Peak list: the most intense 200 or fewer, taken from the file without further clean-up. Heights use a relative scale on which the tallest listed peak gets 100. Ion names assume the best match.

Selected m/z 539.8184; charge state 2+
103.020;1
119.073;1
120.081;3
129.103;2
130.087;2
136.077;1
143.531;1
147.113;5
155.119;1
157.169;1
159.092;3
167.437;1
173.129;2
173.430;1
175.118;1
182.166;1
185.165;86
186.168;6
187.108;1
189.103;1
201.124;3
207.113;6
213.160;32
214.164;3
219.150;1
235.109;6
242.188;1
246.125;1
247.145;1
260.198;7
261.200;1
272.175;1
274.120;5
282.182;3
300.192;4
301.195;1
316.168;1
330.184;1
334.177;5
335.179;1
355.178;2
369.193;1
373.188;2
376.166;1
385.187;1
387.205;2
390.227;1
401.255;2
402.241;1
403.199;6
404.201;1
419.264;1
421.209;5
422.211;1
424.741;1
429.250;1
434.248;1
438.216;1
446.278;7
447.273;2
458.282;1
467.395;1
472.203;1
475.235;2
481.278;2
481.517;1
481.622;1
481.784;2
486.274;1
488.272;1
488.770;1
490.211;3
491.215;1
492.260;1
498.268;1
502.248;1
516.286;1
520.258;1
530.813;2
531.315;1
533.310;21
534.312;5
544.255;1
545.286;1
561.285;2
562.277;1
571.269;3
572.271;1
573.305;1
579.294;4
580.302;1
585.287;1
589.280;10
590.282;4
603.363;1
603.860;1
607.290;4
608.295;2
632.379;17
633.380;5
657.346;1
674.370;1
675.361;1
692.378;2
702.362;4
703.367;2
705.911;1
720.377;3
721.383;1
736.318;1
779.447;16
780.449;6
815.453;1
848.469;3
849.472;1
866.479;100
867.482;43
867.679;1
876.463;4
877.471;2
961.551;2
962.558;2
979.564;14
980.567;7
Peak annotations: y(1)+ (147.11), y(2)+ (260.20), y(3)+ (446.28), y(4)+ (533.31), y(5)+ (632.38), y(6)+ (779.45), y(6)++ (390.23), y(7)+ (866.48), y(8)+ (979.56), b(2)+ (213.16), b(3)+ (300.19), y(1)-H2O+ (129.10), y(1)-NH3+ (130.09), y(2)-H2O+ (242.19), y(4)-NH3+ (516.29), y(7)-H2O+ (848.47), y(7)-H2O++ (424.74), y(8)-H2O+ (961.55), y(8)-H2O++ (481.28), b(3)-H2O+ (282.18), b(4)-H2O+ (429.25), a(2)+ (185.17), prec-H2O++ (530.81), int LS-CO (173.13), int VS (187.11), int LS (201.12), int SF-CO (207.11), int FV-CO (219.15), int SF (235.11), int SW-CO (246.13), int FV (247.15), int SW (274.12), int SFV-H2O (316.17), int SFV (334.18), int VSW-H2O (355.18), int SWI-H2O (369.19), int VSW (373.19), int SWI (387.21), int SFVS (421.21), int VSWI (486.27), int FVSW (520.26), immonium F (120.08), immonium W (159.09), a(2)+ 13C (186.17), b(2)+ 13C (214.16), y(2)+ 13C (261.20), b(3)+ 13C (301.20), int SFV 13C (335.18), int SFVS 13C (422.21), y(8)-H2O++ 13C (481.78), prec-H2O++ 13C (531.32), y(4)+ 13C (534.31), y(5)+ 13C (633.38), y(6)+ 13C (780.45), y(7)-H2O+ 13C (849.47), y(7)+ 13C (867.48), y(8)-H2O+ 13C (962.56), y(8)+ 13C (980.57)
ID: VLSFVSWIK (confidence 99%)
Molecular formula: C54H83N11O12 | Share of listed intensity explained: 83% | Protein: Granzyme C (Gzmc, P08882) | Residues: 234-242 | Organism: Mus musculus | Precursor neutral mass: 1077.622 Da | Residues whose order the peaks leave open: none

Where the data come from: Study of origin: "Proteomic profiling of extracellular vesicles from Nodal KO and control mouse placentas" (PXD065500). Sampled organism(s): Mus musculus. Experimental condition: material: placental extracellular vesicles; time: embryonic day 10.5; extract: size exclusion chromatography EVs, gel band. Protease: trypsin. Which instrument? Orbitrap Fusion.